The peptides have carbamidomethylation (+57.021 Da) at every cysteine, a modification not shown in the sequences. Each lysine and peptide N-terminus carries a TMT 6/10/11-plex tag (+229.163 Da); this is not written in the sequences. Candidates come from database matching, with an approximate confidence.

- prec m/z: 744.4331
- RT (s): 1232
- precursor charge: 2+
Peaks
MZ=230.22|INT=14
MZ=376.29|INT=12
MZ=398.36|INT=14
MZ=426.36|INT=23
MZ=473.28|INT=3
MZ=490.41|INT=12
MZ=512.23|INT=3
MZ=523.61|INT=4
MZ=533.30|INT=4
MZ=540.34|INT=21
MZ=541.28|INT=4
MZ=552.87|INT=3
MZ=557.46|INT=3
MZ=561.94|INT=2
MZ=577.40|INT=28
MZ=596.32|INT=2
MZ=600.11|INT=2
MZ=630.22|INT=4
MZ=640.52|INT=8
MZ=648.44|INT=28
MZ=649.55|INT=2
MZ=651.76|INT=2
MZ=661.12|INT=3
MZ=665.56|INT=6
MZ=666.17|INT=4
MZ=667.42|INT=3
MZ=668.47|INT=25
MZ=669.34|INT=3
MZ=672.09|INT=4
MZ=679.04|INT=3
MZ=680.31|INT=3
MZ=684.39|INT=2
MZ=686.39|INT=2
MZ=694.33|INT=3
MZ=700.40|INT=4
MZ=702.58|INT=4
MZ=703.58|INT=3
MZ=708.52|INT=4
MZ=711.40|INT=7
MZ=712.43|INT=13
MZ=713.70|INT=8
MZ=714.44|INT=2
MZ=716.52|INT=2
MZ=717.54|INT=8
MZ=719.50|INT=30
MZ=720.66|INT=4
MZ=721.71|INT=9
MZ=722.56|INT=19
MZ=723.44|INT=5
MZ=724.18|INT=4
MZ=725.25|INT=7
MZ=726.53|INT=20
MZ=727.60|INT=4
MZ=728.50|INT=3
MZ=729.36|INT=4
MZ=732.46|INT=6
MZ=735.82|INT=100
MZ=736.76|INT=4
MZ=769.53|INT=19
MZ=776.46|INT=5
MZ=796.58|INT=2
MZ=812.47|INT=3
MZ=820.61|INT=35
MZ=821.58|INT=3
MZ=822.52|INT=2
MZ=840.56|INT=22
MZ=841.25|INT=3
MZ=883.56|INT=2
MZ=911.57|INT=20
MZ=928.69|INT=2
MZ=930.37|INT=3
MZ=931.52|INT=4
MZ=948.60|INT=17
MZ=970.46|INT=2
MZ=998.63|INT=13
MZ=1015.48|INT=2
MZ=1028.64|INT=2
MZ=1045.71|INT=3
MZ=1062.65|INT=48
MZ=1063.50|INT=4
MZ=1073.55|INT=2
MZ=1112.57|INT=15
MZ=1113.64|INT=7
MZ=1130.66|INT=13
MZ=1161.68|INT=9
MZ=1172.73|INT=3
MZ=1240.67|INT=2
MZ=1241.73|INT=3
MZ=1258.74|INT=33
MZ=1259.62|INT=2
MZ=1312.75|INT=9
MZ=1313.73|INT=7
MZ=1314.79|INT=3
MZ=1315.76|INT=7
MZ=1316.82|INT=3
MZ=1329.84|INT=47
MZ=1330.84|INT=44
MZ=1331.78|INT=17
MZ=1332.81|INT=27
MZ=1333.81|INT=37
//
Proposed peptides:
- PVNQTAASNK, probability 99%
Modified residues: only the fixed ones; Chemical formula: C58[13C]8H112N16[15N]2O20; Precursor error: +0.5 ppm; Intensity explained: 51%; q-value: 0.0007; Protein match: Zinc finger CCCH domain-containing protein 14 (ZC3H14, Q6PJT7); Location: 546-555; Organism: Homo sapiens; Neutral mass: 1486.852 Da; Stretches of unproven order: none
Fragment matches: y1 at 376.29, y2 at 490.41, y3 at 577.40, y4 at 648.44, y5 at 719.50, y6 at 820.61, y7 at 948.60, y8 at 1062.65, y9 at 1161.68, b2 at 426.36, b3 at 540.34, b4 at 668.47, b5 at 769.53, b6 at 840.56, b7 at 911.57, b8 at 998.63, b9 at 1112.57, y8-NH3 at 1045.71, a2 at 398.36, a4 at 640.52, a7 at 883.56, precursor-H2O++ at 735.82, b3 13C at 541.28, y4 13C at 649.55, b4 13C at 669.34, y5 13C at 720.66, y6 13C at 821.58, y8 13C at 1063.50, b9 13C at 1113.64

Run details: Organism: Homo sapiens. The sample: run type: fraction series; strain: Jurkat; material: cells; health: T-cell acute lymphoblastic leukemia cell line; time: 4 hours; tmt channels: vehicle (DMSO) x3, ALV1 1 µM, ALV2 1 µM; fraction: 15. Cleaved with trypsin. Precursors were fragmented using CID; instrument: Orbitrap Fusion Lumos. Fragment masses are of low resolution, good to about 0.5 m/z.